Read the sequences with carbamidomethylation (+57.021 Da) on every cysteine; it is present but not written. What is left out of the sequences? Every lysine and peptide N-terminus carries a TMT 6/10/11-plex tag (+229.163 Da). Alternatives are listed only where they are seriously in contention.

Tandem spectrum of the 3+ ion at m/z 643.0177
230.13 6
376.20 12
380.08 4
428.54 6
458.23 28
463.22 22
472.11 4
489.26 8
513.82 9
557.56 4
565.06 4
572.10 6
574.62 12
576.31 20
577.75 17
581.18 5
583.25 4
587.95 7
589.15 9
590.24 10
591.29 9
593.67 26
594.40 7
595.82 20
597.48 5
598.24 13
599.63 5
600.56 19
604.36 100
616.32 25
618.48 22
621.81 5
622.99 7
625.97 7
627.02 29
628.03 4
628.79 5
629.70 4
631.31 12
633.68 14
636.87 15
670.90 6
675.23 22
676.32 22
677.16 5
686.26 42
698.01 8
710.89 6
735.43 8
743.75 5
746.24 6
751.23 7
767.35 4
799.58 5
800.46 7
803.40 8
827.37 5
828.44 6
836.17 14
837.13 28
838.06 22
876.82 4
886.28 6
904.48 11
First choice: LDGGRQS(ph)TGAVSLK
Match probability: 95%
Close rivals: LDGGRQST(ph)GAVSLK (prob. 5%)
The doubt is over which residue is modified.
Chemical formula: C73[13C]8H142N21[15N]2O28P | Precursor error: -1.5 ppm | Share of listed intensity explained: 33% | Bond coverage: 8 of 13 | From protein: CDK5 and ABL1 enzyme substrate 1 (CABLES1, Q8TDN4) | Taxon: Homo sapiens | Neutral mass: 1926.031 Da
Fragment assignments, assuming the first: y1 = 376.20, b2 = 458.23, b7-H3PO4++ = 463.22, y2 = 489.26, b8-H3PO4++ = 513.82, y3 = 576.31, b10-H3PO4++ = 577.75, y9++ = 600.56, b10++ = 627.02, b12-H3PO4++ = 670.90, b11++ = 676.32, y12-H3PO4++ = 686.26, y12++ = 735.43, y6 = 803.40, a6 = 828.44, y7 = 904.48

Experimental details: The sample comes from Homo sapiens. Sample details: material: liver biopsy; clinical group: chronic hepatitis C virus infection; treatment: before and after direct-acting antiviral therapy mixed in TMT plex. The measurements were made on Orbitrap Fusion. Expect fragment mass errors of up to 0.5 m/z.